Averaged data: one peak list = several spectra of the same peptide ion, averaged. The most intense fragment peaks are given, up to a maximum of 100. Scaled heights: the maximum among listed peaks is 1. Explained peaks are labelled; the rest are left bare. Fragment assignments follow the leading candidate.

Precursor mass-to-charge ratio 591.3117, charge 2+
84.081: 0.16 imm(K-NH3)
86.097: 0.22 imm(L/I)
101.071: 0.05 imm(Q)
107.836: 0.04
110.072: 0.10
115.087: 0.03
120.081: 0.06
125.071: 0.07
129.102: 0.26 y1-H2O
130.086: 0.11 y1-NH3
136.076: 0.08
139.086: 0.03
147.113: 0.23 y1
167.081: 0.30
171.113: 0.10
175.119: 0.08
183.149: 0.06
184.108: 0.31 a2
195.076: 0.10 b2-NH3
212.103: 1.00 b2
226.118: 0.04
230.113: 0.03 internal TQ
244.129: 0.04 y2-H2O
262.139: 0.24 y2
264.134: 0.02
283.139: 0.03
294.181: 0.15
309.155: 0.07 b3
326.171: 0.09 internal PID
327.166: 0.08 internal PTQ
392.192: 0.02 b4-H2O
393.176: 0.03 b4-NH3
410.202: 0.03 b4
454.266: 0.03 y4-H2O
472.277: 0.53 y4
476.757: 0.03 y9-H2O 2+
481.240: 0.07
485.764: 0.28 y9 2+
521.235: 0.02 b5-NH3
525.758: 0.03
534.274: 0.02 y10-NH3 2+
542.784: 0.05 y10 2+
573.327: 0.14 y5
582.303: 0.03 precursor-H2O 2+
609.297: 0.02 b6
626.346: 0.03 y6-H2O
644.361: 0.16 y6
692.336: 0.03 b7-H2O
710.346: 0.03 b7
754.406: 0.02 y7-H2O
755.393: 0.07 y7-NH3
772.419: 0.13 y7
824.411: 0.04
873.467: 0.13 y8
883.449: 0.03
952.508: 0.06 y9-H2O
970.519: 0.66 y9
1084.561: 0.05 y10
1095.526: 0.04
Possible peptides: {"PNPTQATPIDK": "99%"}
Formula: C51H84N14O18 | Bond coverage: 9 of 10 | Protein match: Hydrogenase-1 small chain (hyaA, P69739) | Organism: Escherichia coli

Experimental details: The sample was obtained from Escherichia coli. Fragmentation technique: HCD.